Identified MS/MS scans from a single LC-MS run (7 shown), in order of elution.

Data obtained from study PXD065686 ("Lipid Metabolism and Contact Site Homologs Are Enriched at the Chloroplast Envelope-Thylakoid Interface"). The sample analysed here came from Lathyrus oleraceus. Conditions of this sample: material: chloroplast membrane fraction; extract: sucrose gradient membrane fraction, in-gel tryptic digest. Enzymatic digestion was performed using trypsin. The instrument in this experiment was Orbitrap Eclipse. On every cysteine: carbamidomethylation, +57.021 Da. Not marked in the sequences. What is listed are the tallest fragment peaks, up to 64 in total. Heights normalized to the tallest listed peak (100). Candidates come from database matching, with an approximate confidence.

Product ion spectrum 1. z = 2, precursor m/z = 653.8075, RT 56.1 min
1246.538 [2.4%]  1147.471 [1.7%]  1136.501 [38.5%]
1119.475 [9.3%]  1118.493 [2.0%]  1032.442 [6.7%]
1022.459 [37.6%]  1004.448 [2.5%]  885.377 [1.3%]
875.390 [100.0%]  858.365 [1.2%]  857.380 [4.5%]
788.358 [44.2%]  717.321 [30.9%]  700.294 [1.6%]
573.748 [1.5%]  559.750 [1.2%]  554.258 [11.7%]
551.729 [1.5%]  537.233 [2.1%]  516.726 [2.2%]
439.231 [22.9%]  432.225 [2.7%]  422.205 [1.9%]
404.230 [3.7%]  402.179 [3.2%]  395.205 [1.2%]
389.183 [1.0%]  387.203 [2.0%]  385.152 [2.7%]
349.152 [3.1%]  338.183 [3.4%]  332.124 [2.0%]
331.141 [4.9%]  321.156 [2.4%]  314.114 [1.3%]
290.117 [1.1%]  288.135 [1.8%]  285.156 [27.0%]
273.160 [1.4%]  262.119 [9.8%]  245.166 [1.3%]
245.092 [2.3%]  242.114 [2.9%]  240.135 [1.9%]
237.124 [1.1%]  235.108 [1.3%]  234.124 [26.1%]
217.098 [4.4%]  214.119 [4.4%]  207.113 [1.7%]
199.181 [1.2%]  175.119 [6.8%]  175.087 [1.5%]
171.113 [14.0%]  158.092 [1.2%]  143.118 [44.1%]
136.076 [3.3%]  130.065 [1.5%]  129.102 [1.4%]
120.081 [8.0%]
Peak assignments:
* 175.12 = y1 +R
* 338.18 = y2 +Y
* 439.23 = y3 +T
* 554.26 = y4 +D
* 717.32 = y5 +Y
* 788.36 = y6 +A
* 875.39 = y7 +S
* 1022.46 = y8 +F
* 1136.50 = y9 +N
* 171.11 = b2 +AV
* 285.16 = b3 +N
* 432.23 = b4 +F
* 158.09 = y1-NH3
* 321.16 = y2-NH3
* 422.21 = y3-NH3
* 537.23 = y4-NH3
* 700.29 = y5-NH3
* 857.38 = y7-H2O
* 858.37 = y7-NH3
* 1004.45 = y8-H2O
* 1118.49 = y9-H2O
* 1119.48 = y9-NH3
* 559.75 = y9-H2O++
* 143.12 = a2
* 404.23 = a4
* 207.11 = int FS-CO
* 214.12 = int VN
* 217.10 = int FS-H2O
* 234.12 = int NF-CO
* 235.11 = int FS
* 262.12 = int NF
* 331.14 = int NFS-H2O
* 349.15 = int NFS
* 120.08 = F immonium
* 136.08 = Y immonium
Best match: AVNFSAYDTYR, probability 0.99
PTMs: none | Formula: C59H83N15O19 | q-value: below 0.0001

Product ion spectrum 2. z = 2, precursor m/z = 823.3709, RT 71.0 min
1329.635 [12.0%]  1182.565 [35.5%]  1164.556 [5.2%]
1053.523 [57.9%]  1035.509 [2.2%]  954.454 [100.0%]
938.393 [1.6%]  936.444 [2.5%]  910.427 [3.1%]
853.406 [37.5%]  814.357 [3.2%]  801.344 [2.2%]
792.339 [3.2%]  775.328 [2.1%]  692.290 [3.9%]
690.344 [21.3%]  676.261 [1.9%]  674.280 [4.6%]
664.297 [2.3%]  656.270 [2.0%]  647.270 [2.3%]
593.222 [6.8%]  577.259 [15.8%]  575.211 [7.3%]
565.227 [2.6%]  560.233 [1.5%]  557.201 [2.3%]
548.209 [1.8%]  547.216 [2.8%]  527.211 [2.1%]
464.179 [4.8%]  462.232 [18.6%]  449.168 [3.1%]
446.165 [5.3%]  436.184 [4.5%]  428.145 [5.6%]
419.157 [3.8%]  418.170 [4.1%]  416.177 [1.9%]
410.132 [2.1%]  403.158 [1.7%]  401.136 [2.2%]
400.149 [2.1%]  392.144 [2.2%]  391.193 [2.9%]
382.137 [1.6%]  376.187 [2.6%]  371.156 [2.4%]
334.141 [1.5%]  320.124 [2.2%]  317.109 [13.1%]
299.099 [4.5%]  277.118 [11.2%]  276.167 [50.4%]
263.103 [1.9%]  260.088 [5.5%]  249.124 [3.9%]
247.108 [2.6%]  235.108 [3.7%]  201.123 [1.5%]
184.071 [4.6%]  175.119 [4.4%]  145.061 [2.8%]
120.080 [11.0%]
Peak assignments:
* 175.12 = y1 +R
* 276.17 = y2 +T
* 391.19 = y3 +D
* 462.23 = y4 +A
* 577.26 = y5 +D
* 690.34 = y6 +L
* 853.41 = y7 +Y
* 954.45 = y8 +T
* 1053.52 = y9 +V
* 1182.57 = y10 +E
* 1329.64 = y11 +F
* 145.06 = b2 +GS
* 317.11 = b4 +GD
* 464.18 = b5 +F
* 593.22 = b6 +E
* 692.29 = b7 +V
* 560.23 = y5-NH3
* 936.44 = y8-H2O
* 1035.51 = y9-H2O
* 1164.56 = y10-H2O
* 184.07 = b3-H2O
* 299.10 = b4-H2O
* 446.17 = b5-H2O
* 575.21 = b6-H2O
* 674.28 = b7-H2O
* 775.33 = b8-H2O
* 938.39 = b9-H2O
* 436.18 = a5
* 565.23 = a6
* 664.30 = a7
* 201.12 = int VT
* 235.11 = int DF-CO
* 249.12 = int FE-CO
* 260.09 = int SGD
* 263.10 = int DF
* 277.12 = int FE
* 320.12 = int GDF
* 376.19 = int FEV
* 392.14 = int DFE
* 449.17 = int GDFE
* 120.08 = F immonium
Best match: GSGDFEVTYLDADTR, probability 0.99
PTMs: none | Formula: C70H104N18O28 | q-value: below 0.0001

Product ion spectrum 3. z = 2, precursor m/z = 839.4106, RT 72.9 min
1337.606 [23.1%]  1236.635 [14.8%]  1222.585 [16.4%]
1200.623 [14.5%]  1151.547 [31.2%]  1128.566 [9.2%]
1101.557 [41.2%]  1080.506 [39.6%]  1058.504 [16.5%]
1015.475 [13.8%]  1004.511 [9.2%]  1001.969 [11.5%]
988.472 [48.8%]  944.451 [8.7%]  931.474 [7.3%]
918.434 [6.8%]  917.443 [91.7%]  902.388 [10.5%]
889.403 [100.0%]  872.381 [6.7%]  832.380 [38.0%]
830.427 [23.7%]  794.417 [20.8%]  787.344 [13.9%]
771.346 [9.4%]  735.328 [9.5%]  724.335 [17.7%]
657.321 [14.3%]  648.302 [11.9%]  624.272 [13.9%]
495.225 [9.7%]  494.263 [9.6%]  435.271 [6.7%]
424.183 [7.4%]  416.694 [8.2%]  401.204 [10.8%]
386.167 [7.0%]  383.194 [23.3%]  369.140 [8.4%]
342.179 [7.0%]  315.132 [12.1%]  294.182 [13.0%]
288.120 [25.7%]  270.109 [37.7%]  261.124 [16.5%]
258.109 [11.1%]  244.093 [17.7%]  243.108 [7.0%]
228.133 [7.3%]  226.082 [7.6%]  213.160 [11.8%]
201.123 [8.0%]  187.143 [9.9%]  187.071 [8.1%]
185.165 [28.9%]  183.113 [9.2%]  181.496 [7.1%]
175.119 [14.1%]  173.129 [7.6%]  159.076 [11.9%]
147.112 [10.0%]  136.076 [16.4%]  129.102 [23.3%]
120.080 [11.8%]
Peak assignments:
* 147.11 = y1 +K
* 294.18 = y2 +F
* 494.26 = y4 +AE
* 657.32 = y5 +Y
* 917.44 = y7 +PY
* 1080.51 = y8 +Y
* 1151.55 = y9 +A
* 1222.59 = y10 +A
* 1337.61 = y11 +D
* 213.16 = b2 +IV
* 129.10 = y1-H2O
* 724.34 = y12-H2O++
* 185.17 = a2
* 258.11 = int DAA
* 315.13 = int QDA
* 386.17 = int QDAA
* 495.23 = int AYPY
* 624.27 = int PYYAE
* 120.08 = F immonium
* 136.08 = Y immonium
Best match: IVQDAAYPYYAEFK, probability 0.99
PTMs: none | Formula: C81H112N16O23 | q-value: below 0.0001

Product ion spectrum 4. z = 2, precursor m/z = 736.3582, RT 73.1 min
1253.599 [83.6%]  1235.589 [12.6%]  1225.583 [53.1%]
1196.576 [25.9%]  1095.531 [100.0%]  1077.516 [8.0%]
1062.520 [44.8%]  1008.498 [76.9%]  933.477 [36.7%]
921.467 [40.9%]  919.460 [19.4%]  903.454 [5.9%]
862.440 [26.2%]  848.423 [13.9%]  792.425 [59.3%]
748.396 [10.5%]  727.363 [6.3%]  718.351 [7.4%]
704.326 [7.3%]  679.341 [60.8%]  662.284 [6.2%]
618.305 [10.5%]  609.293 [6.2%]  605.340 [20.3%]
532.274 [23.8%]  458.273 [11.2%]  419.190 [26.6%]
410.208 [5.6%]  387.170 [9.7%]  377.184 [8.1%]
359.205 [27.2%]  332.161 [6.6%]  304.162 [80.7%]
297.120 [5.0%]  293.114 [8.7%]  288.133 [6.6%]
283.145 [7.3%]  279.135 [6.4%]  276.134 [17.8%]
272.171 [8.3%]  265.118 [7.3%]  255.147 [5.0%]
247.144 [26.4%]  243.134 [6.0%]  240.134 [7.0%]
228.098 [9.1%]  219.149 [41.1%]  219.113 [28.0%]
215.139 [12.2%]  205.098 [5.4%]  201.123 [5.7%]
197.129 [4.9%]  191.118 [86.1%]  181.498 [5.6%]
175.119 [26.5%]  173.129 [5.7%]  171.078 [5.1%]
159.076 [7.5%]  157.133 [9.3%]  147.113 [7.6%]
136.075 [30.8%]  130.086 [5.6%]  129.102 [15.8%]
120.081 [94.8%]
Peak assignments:
* 175.12 = y1 +R
* 304.16 = y2 +E
* 419.19 = y3 +D
* 532.27 = y4 +I
* 679.34 = y5 +F
* 792.43 = y6 +L
* 921.47 = y7 +E
* 1008.50 = y8 +S
* 1095.53 = y9 +S
* 1196.58 = y10 +T
* 1253.60 = y11 +G
* 219.11 = b2 +AF
* 276.13 = b3 +G
* 377.18 = b4 +T
* 903.45 = y7-H2O
* 1077.52 = y9-H2O
* 1235.59 = y11-H2O
* 662.28 = b7-H2O
* 191.12 = a2
* 159.08 = int GT
* 205.10 = int FG
* 215.14 = int EL-CO
* 243.13 = int EL
* 120.08 = F immonium
Best match: AFGTSSELFIDER, probability 0.99
PTMs: none | Formula: C65H98N16O23 | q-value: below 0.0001

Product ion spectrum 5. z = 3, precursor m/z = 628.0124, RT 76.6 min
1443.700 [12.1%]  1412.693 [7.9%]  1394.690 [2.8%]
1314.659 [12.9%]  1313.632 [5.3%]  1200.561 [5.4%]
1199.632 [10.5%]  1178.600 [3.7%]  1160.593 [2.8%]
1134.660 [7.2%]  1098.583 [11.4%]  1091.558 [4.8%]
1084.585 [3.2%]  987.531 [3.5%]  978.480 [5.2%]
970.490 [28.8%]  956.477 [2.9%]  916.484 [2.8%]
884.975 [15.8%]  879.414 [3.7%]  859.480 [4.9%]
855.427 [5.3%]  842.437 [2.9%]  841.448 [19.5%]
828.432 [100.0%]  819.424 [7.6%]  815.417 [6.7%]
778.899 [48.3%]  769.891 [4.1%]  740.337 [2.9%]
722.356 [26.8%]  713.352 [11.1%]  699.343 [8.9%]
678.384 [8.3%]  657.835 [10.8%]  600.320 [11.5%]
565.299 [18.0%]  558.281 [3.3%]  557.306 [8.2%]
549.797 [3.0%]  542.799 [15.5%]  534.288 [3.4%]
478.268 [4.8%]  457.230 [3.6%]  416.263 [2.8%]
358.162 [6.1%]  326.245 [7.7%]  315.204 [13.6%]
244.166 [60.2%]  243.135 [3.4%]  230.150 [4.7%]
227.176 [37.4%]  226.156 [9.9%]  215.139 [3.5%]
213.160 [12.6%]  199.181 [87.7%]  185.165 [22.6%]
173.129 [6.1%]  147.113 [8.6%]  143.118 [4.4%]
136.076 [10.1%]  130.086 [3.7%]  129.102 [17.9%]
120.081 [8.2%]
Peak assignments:
* 147.11 = y1 +K
* 244.17 = y2 +P
* 315.20 = y3 +A
* 478.27 = y4 +Y
* 565.30 = y5 +S
* 678.38 = y6 +I
* 841.45 = y7 +Y
* 970.49 = y8 +E
* 1098.58 = y9 +K
* 549.80 = y9++
* 1199.63 = y10 +T
* 600.32 = y10++
* 1314.66 = y11 +D
* 657.84 = y11++
* 1443.70 = y12 +E
* 722.36 = y12++
* 778.90 = y13++ +L
* 828.43 = y14++ +V
* 884.98 = y15++ +I
* 227.18 = b2 +II
* 326.25 = b3 +V
* 129.10 = y1-H2O
* 130.09 = y1-NH3
* 226.16 = y2-H2O
* 713.35 = y12-H2O++
* 769.89 = y13-H2O++
* 819.42 = y14-H2O++
* 199.18 = a2
* 185.17 = int IV-CO
* 213.16 = int IV
* 215.14 = int LE-CO
* 230.15 = int TK
* 243.14 = int LE
* 358.16 = int LED
* 457.23 = int VLED
* 136.08 = Y immonium
Best match: IIVLEDTKEYISYAPK, probability 0.99
PTMs: none | Formula: C88H140N18O27 | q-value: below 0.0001

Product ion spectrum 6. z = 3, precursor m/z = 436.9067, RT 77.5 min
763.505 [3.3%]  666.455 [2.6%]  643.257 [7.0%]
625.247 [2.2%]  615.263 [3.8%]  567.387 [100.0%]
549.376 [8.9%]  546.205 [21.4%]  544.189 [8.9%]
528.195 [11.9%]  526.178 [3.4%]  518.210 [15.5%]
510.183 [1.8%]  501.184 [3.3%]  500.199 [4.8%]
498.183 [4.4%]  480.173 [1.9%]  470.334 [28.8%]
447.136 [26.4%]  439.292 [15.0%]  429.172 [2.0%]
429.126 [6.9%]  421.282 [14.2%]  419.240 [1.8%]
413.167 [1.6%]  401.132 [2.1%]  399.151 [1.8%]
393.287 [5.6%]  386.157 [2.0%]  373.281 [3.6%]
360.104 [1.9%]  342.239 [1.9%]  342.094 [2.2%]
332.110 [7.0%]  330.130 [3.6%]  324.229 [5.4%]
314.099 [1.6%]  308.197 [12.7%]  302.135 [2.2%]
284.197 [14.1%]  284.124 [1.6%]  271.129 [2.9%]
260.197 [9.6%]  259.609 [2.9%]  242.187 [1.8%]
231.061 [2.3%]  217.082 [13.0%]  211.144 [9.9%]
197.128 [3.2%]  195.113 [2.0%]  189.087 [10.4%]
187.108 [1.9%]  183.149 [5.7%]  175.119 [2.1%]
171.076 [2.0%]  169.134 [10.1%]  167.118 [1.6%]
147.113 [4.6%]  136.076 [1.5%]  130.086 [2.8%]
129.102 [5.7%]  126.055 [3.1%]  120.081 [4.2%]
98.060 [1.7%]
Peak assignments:
* 147.11 = y1 +K
* 260.20 = y2 +L
* 373.28 = y3 +L
* 470.33 = y4 +P
* 567.39 = y5 +P
* 284.20 = y5++
* 666.46 = y6 +V
* 763.51 = y7 +P
* 217.08 = b2 +SE
* 332.11 = b3 +D
* 447.14 = b4 +D
* 546.21 = b5 +V
* 643.26 = b6 +P
* 129.10 = y1-H2O
* 130.09 = y1-NH3
* 242.19 = y2-H2O
* 314.10 = b3-H2O
* 429.13 = b4-H2O
* 528.20 = b5-H2O
* 625.25 = b6-H2O
* 189.09 = a2
* 518.21 = a5
* 615.26 = a6
* 167.12 = int PP-CO
* 169.13 = int VP-CO
* 183.15 = int PL-CO
* 195.11 = int PP
* 197.13 = int VP
* 211.14 = int PL
* 231.06 = int DD
* 308.20 = int PPL
* 324.23 = int PLL
* 330.13 = int DDV
* 342.09 = int EDD-H2O
* 360.10 = int EDD
* 421.28 = int PPLL
Best match: SEDDVPVPPLLK, probability 0.99
PTMs: none | Formula: C59H97N13O20 | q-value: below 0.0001

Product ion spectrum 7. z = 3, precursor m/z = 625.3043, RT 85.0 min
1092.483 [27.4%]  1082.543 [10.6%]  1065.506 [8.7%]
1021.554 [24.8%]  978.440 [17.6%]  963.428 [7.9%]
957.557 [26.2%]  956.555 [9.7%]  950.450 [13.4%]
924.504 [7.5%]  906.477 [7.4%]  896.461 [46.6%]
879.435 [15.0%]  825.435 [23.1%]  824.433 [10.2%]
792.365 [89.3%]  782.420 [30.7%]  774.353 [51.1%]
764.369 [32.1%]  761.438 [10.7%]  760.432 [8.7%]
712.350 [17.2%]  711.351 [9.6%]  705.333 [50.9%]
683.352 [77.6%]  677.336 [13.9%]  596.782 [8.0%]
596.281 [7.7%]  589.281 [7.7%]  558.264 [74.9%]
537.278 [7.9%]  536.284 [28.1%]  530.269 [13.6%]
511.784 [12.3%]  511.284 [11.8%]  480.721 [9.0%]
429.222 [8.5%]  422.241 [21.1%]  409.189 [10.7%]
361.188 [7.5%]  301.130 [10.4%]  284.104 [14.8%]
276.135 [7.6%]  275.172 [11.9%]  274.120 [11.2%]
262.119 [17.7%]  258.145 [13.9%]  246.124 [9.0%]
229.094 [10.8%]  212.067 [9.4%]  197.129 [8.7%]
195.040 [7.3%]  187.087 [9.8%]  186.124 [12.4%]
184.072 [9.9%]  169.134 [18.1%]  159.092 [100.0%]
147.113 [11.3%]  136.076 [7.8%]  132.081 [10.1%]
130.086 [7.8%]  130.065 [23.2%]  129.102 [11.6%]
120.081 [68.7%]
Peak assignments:
* 147.11 = y1 +K
* 275.17 = y2 +Q
* 422.24 = y3 +F
* 536.28 = y4 +N
* 683.35 = y5 +F
* 782.42 = y6 +V
* 896.46 = y7 +N
* 1082.54 = y8 +W
* 429.22 = b5
* 558.26 = b6 +E
* 705.33 = b7 +F
* 792.37 = b8 +S
* 978.44 = b9 +W
* 1092.48 = b10 +N
* 596.28 = b11++ +V
* 129.10 = y1-H2O
* 130.09 = y1-NH3
* 258.15 = y2-NH3
* 879.44 = y7-NH3
* 774.35 = b8-H2O
* 480.72 = b9-H2O++
* 530.27 = a6
* 677.34 = a7
* 764.37 = a8
* 950.45 = a9
* 246.12 = int SW-CO
* 262.12 = int FN
* 274.12 = int SW
* 276.14 = int FQ
* 301.13 = int WN
* 361.19 = int NVF
* 409.19 = int FNF
* 120.08 = F immonium
* 159.09 = W immonium
* 596.78 = b11++ M+1
Best match: SRGGAEFSWNVFNFQK, probability 0.99
PTMs: none | Formula: C86H120N24O24 | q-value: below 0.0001